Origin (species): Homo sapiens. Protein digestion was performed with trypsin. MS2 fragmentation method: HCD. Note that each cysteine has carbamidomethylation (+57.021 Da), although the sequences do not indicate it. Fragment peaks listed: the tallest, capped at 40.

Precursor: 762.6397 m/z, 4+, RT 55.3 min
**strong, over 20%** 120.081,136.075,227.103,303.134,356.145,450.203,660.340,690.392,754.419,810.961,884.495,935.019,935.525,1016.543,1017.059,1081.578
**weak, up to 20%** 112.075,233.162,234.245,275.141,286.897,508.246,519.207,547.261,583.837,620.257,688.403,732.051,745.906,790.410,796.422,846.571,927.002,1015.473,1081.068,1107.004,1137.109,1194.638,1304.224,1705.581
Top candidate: [Carbamyl]-PYFPIPEEYTFIQNVPLEDRVRGPK
How sure: strong, 90%
Alternative assignments: -
PTMs: carbamylation on the N-terminus | Elemental formula: C142H211N35O40 | Monoisotopic mass: 3046.5553 Da | Organism: Homo sapiens
Peak identities:
- 120.081: imm F
- 136.075: imm Y
- 227.103: int PE
- 356.145: int PEE
- 519.207: int PEEY
- 583.837: y10²⁺
- 620.257: int PEEYT
- 690.392: y12²⁺
- 745.906: y13-NH3²⁺
- 754.419: y13²⁺
- 796.422: y20³⁺
- 810.961: y14²⁺
- 884.495: y15²⁺
- 935.019: y16²⁺
- 935.525: y16²⁺ M+1
- 1016.543: y17²⁺
- 1081.068: y18²⁺
- 1081.578: y18²⁺ M+1